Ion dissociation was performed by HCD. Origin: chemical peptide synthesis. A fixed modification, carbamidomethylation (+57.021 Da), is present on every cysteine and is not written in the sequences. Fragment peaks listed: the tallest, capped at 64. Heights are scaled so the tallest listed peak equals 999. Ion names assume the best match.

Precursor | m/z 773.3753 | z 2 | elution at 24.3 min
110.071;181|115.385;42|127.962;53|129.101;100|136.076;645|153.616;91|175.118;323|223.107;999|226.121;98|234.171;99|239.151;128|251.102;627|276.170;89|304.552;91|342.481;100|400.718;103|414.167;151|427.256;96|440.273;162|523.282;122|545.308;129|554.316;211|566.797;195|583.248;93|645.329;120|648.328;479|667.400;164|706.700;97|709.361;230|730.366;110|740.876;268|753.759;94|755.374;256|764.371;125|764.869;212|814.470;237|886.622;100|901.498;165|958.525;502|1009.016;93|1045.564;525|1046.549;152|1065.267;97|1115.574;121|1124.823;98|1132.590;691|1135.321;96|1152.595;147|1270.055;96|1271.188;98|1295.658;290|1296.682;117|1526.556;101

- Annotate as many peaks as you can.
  {"175.12": "y1", "440.27": "y3", "554.32": "y4", "667.40": "y5", "814.47": "y6", "901.50": "y7", "958.53": "y8", "1045.56": "y9", "523.28": "y9++", "1132.59": "y10", "566.80": "y10++", "1295.66": "y11", "648.33": "y11++", "251.10": "b2", "414.17": "b3", "1115.57": "y10-NH3", "223.11": "a2", "764.37": "precursor-H2O++", "764.87": "precursor-NH3++", "110.07": "imm. H", "136.08": "imm. Y"}

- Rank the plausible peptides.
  {"SYYSSGSFLNHKR": 0.99}

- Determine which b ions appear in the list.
  b2 and b3.

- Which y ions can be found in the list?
  y1, y3, y4, y5, y6, y7, y8, y9, y10 and y11.

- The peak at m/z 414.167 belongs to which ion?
  The annotation at m/z 414.167 is b3, which stands for the first 3 residues (SYY), charge 1+.

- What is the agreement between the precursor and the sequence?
  The calculated m/z is 773.3759, so the error is -0.7 ppm.